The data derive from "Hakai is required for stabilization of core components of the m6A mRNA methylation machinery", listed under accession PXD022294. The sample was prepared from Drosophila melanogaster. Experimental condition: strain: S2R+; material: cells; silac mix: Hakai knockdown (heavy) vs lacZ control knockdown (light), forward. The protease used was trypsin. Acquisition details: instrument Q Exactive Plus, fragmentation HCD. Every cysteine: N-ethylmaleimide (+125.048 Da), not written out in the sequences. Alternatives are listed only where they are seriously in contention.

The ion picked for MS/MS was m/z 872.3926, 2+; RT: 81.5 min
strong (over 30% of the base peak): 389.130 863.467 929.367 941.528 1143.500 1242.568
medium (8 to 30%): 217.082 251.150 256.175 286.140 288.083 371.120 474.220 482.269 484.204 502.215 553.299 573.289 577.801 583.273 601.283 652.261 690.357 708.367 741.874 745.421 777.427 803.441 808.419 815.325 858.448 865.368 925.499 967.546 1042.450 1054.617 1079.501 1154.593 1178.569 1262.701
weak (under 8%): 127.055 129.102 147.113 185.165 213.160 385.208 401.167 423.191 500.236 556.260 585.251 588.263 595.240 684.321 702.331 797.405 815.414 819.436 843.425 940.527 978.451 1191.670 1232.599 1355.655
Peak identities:
147.113 y1 +K
423.191 y3 +M[+15.9949]E
595.240 y5 +GD
652.261 y6 +G
815.325 y7 +Y
929.367 y8 +N
1042.450 y9 +L
1143.500 y10 +T
1242.568 y11 +V
1355.655 y12 +L
217.082 b2 +TD
389.130 b4 +GD
502.215 b5 +L
601.283 b6 +V
702.331 b7 +T
815.414 b8 +L
129.102 y1-H2O
588.263 y6-CH4SO
865.368 y8-CH4SO
978.451 y9-CH4SO
1079.501 y10-CH4SO
1178.569 y11-CH4SO
371.120 b4-H2O
484.204 b5-H2O
583.273 b6-H2O
684.321 b7-H2O
797.405 b8-H2O
474.220 a5
573.289 a6
185.165 int(LV-CO)
213.160 int(LV)
286.140 int(GDL)
288.083 int(DGD)
385.208 int(GDLV)
401.167 int(DGDL)
First choice: TDGDLVTLNYGGDM[+15.9949]EK 0.99
Elemental formula: C72H114N18O30S | Theoretical neutral mass: 1742.7669 Da | Precursor mass error: +2.2 ppm | Share of listed intensity explained: 59% | Bond coverage: 11 of 15 | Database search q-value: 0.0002 | Order not shown by the fragments: T1-D2, G3-D4, G12-D13, M14-E15